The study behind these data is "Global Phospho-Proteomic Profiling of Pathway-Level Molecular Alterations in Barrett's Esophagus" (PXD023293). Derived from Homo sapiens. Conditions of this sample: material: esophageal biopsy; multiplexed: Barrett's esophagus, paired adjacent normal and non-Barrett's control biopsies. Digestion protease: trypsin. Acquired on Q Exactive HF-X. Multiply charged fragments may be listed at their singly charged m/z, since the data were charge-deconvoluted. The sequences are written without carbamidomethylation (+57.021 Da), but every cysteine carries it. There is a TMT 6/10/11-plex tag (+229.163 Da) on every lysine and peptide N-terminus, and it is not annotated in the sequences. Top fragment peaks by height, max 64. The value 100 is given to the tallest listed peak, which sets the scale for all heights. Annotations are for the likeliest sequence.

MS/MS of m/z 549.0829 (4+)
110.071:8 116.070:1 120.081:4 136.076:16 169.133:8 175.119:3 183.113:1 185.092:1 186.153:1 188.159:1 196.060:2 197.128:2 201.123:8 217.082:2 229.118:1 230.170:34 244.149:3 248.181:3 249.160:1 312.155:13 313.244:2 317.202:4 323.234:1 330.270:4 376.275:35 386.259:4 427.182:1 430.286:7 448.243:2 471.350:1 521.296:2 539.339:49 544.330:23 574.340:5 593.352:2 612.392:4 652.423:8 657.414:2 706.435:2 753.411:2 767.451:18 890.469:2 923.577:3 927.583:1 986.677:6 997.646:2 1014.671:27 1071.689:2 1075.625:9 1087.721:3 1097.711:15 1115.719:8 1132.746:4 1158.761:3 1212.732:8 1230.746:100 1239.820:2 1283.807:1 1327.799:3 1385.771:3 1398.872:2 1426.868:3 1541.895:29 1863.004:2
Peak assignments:
b7+	1230.75
y2+	539.34
y1+	376.28
intact tag	230.17
b10+	1541.90
b5+	1014.67
b3+	544.33
y4+	767.45
Y immonium	136.08
b6-H2O+	1097.71
internal DPV	312.16
y3+	652.42
internal DI-CO	201.12
b6+	1115.72
internal PV-CO	169.13
b7-H2O+	1212.73
b2+	430.29
a5+	986.68
internal KTD	574.34
b1+	317.20
b8+	1327.80
b9+	1426.87
a6+	1087.72
a9+	1398.87
internal PV	197.13
internal TD	217.08
b5-NH3+	997.65
b4+	657.41
internal DPVD	427.18
internal DI	229.12
internal IK	471.35
Proposed sequence: SLNIKTDPVDIYK
Probability: 0.99
Calculated monoisotopic mass: 2192.3025 Da | Share of listed intensity explained: 84% | From protein: Ras GTPase-activating-like protein IQGAP1 (IQGAP1, P46940) | Location: 1084-1096